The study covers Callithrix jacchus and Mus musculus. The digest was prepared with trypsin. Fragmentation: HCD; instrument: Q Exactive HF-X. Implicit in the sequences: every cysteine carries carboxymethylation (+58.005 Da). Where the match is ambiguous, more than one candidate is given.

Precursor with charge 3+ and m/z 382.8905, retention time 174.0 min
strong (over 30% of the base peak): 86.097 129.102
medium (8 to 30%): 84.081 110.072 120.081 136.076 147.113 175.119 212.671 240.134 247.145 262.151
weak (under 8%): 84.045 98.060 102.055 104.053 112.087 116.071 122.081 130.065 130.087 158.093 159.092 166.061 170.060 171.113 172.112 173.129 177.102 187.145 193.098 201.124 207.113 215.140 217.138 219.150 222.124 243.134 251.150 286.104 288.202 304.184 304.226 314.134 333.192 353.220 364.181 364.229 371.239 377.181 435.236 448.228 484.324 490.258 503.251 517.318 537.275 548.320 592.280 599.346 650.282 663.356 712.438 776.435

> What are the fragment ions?
y1 175.119, y2 288.202, y3 435.236, y4 548.320, y5 663.356, y6 776.435, b2 243.134, b5 599.346, b6 712.438, y1-NH3 158.093, y3-CH4SO 371.239, y4-CH4SO 484.324, b3-H2O 353.220, a2 215.140, immonium E-H2O 84.045, immonium K-NH3 84.081, immonium L/I 86.097, immonium E 102.055, immonium M 104.053, immonium R-NH3 112.087

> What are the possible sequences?
LEKLDIM[Oxidation]IR, very high

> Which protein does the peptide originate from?
AP-1 complex subunit beta-1 (Ap1b1, O35643, Mus musculus), residues 336 to 344; the same sequence is also encoded elsewhere (other genes: 5).

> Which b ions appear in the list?
b2, b5 and b6.